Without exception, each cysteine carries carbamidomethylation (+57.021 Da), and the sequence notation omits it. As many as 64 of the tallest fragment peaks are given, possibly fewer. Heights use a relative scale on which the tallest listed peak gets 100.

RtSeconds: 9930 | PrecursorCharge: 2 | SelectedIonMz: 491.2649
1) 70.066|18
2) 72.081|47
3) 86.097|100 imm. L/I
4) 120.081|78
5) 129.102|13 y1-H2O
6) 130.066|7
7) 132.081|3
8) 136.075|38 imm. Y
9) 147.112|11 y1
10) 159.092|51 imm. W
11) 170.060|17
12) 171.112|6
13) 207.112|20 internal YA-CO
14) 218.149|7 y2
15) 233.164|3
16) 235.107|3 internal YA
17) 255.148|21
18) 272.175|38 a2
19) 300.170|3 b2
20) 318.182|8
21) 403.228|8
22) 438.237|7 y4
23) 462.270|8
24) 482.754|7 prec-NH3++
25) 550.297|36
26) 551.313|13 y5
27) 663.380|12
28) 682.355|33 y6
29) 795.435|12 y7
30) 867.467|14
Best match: WLMLGYAK [99%]
Mods: none; Formula: C48H72N10O10S; Theoretical neutral mass: 980.5154 Da; Bond coverage: 6 of 7; From protein: DNA helicase II (uvrD, Q88C31); Location: 717-724; Measured neutral mass: 980.515 Da; Residues the ladder does not order: G5-Y6
Another precursor seems to contribute: LGFLFGAGAK/2 at m/z 490.78, with 171.112 b2, 318.182 b3, 403.228 y5, 550.297 y6, 663.380 y7, 867.467 y9

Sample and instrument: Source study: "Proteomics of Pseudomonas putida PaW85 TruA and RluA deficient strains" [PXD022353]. The origin of the sample is Pseudomonas putida KT2440. Sample conditions: strain: PaW85 (KT2440 isogenic); material: whole cells; genotype: wild type; medium: M9 glucose + casamino acids; time: mid-log phase. For digestion, trypsin was used. For these measurements the instrument was LTQ Orbitrap XL.